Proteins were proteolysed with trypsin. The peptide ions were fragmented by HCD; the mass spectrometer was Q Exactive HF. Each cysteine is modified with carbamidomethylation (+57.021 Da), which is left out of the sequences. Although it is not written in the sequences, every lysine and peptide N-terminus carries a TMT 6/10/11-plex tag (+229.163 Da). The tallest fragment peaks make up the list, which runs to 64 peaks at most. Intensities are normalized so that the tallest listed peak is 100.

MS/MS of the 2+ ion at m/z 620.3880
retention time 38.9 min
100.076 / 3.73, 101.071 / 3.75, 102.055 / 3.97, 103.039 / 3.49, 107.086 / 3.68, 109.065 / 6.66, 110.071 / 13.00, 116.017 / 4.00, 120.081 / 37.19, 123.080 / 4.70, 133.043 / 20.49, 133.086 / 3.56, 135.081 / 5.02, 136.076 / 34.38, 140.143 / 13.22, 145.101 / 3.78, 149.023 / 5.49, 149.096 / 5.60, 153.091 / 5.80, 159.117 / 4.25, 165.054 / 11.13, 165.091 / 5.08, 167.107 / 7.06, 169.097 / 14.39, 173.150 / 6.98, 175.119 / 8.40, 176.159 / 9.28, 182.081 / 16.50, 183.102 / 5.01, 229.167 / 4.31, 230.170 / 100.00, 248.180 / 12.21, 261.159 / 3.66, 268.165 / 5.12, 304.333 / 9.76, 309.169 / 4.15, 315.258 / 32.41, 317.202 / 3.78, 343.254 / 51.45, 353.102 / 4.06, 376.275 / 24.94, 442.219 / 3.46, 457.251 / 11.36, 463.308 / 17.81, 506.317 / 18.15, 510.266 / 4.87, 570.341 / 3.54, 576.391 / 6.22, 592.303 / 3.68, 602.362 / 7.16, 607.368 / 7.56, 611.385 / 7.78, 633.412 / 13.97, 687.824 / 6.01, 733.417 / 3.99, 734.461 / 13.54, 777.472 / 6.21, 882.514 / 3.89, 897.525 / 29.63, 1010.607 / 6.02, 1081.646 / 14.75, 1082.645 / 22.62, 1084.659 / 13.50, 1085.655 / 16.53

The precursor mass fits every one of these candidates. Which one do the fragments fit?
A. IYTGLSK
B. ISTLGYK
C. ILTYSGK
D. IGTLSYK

A.

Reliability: almost certain
Interpreted peaks: 376.275: y1; 463.308: y2; 576.391: y3; 633.412: y4; 734.461: y5; 897.525: y6; 343.254: b1; 506.317: b2; 607.368: b3; 777.472: b5; 315.258: a1; 611.385: p-H2O++; 136.076: imm. Y; 230.170: cleaved tag